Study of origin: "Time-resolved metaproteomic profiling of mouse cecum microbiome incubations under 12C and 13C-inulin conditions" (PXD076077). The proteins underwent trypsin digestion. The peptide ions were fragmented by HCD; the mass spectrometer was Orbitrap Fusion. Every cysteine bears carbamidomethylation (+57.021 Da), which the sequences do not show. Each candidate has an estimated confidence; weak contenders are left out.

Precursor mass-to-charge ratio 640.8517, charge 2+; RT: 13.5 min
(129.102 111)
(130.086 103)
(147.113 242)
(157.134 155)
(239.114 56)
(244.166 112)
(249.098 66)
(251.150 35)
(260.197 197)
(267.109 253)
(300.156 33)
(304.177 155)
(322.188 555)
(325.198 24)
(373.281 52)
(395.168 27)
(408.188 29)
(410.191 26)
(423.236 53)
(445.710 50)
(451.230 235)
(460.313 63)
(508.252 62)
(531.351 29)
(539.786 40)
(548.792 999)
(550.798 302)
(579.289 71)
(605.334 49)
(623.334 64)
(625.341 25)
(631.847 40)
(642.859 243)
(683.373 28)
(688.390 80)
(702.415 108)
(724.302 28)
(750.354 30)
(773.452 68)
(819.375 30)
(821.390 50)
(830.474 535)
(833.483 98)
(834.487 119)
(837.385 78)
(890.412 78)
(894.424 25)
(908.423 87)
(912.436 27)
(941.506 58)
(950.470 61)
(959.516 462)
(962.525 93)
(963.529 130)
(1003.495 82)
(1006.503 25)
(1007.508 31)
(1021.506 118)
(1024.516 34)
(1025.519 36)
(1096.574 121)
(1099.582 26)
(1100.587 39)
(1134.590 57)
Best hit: AIHEGAGNASLIK
ID confidence: 0.99
Modified residues: none
Formula: C55H93N17O18
Matched intensity: 75%
Cleavages seen: 11 of 12
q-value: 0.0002
Order taken from the database: G7-N8
Peaks accounted for:
m/z 129.10: y_1-H2O
m/z 130.09: y_1-NH3
m/z 147.11: y_1
m/z 157.13: a_2
m/z 239.11: int. HE-CO
m/z 249.10: int. HE-H2O
m/z 251.15: int. IH
m/z 260.20: y_2
m/z 267.11: int. HE
m/z 304.18: b_3-H2O
m/z 322.19: b_3
m/z 373.28: y_3
m/z 395.17: int. HEGA
m/z 423.24: a_4
m/z 445.71: b_10-H2O++
m/z 451.23: b_4
m/z 460.31: y_4
m/z 508.25: b_5
m/z 531.35: y_5
m/z 539.79: y_11-H2O++
m/z 548.79: y_11++
m/z 579.29: b_6
m/z 605.33: y_12++
m/z 631.85: prec-H2O++
m/z 702.42: y_7
m/z 750.35: b_8
m/z 773.45: y_8
m/z 821.39: b_9
m/z 830.47: y_9
m/z 890.41: b_10-H2O
m/z 908.42: b_10
m/z 941.51: y_10-H2O
m/z 959.52: y_10
m/z 1003.50: b_11-H2O
m/z 1021.51: b_11
m/z 1096.57: y_11
m/z 1134.59: b_12